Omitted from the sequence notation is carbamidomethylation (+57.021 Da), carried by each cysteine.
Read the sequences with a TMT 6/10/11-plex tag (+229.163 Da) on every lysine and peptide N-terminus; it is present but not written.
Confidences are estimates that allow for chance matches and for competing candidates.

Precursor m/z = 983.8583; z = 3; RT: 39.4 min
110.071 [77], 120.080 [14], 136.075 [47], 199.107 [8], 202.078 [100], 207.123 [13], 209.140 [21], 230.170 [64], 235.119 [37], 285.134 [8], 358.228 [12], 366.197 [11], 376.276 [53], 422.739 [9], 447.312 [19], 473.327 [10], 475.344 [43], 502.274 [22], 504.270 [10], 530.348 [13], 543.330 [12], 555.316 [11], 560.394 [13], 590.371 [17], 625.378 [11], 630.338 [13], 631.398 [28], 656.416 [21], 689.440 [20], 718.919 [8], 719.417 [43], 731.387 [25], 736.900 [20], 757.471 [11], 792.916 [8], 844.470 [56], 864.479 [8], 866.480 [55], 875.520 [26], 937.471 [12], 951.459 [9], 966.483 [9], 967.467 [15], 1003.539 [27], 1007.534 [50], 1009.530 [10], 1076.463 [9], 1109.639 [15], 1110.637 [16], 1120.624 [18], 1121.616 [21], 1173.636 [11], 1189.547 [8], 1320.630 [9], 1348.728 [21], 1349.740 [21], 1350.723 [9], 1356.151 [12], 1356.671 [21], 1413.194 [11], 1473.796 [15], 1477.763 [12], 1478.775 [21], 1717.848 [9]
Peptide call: QTGNTLYILDEPTTGLHFEDVK
Assignment confidence: 0.99
PTMs: only the fixed ones
Precursor mass error: -0.2 ppm
Intensity explained: 55%
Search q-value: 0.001
Fragment annotation: H immonium (110.071) | F immonium (120.080) | Y immonium (136.075) | int. PT (199.107) | whole tag (230.170) | int. HF (285.134) | b1 (358.228) | y1 (376.276) | y2 (475.344) | y6^2+ (502.274) | y3 (590.371) | b4 (630.338) | y4 (719.417) | b5 (731.387) | y11^2+ (736.900) | y12-NH3^2+ (792.916) | b6 (844.470) | y5 (866.480) | y6 (1003.539) | b7 (1007.534) | b8 (1120.624) | y8 (1173.636) | b10 (1348.728) | b10 isotope (1349.740) | b11 (1477.763) | b11 isotope (1478.775)

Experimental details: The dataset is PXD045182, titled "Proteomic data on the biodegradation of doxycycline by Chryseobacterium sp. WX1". The sample was obtained from Chryseobacterium sp. P567. Conditions of this sample: strain: WX1; material: cells; time: 24 h; medium: doxycycline degradation medium. The digestion used trypsin. The instrument was Orbitrap Exploris 480, and the fragmentation method was HCD.